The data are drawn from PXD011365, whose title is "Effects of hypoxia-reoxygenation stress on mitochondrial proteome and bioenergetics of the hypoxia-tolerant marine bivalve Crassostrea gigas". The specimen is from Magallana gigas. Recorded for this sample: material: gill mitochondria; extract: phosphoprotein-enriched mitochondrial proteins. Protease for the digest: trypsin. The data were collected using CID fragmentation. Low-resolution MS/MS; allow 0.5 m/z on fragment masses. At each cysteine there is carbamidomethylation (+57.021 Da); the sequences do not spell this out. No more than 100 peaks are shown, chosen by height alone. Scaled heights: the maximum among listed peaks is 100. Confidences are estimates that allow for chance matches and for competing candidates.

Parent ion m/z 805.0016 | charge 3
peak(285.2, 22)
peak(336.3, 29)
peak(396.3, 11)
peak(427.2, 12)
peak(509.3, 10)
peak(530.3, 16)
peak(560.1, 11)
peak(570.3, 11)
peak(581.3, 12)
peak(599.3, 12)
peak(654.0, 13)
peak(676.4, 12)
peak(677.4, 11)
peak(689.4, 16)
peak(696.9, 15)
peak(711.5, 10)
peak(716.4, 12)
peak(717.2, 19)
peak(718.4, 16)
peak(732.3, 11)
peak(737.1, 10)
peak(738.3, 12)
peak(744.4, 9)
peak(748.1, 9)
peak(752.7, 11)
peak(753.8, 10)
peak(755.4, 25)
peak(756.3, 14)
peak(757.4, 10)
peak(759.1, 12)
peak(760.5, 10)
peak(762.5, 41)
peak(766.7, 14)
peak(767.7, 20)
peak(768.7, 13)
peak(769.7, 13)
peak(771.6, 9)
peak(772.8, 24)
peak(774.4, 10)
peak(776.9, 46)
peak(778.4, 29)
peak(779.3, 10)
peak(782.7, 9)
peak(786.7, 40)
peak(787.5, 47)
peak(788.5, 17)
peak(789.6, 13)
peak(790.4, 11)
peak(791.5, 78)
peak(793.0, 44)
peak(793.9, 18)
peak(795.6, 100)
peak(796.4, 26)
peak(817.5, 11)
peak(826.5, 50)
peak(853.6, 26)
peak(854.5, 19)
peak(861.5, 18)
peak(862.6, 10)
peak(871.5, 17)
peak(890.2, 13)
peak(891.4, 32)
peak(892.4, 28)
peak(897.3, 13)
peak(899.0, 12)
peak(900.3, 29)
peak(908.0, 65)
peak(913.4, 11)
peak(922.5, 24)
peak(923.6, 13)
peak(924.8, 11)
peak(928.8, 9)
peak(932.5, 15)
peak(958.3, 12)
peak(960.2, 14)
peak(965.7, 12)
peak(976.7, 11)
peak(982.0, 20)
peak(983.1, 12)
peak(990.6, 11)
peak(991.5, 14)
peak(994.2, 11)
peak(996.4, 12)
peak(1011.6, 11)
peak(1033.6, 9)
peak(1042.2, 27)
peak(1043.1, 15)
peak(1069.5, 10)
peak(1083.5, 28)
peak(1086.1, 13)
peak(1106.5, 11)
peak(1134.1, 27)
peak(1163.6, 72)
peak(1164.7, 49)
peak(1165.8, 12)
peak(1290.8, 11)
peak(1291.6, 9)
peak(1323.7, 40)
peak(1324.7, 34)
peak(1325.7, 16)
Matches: {"EISPATYVCSGETM(ox)DGEMYEK": 0.99}
Modified residues: oxidation on M14; Formula: C100H153N23O40S3; Calculated monoisotopic mass: 2411.9807 Da; Mass error: +0.9 ppm; Intensity explained: 19%; Cleavages seen: 10 of 20; Neutral mass: 2411.983 Da; Residues the ladder does not order: E1-I2, S3-P4, S10-M14, D15-E17, M18-Y19, E20-K21
Interpreted peaks:
  570.3 y(4)
  871.5 y(7)
  696.9 y(12)^2
  776.9 y(13)^2
  826.5 y(14)^2
  908.0 y(15)^2
  958.3 y(16)^2
  994.2 y(17)^2
  1086.1 y(19)^2
  427.2 b(4)
  599.3 b(6)
  762.5 b(7)
  861.5 b(8)
  922.5 b(17)^2
  1069.5 b(19)^2
  581.3 b(6)-18
  744.4 b(7)-18
  862.6 b(8) iso1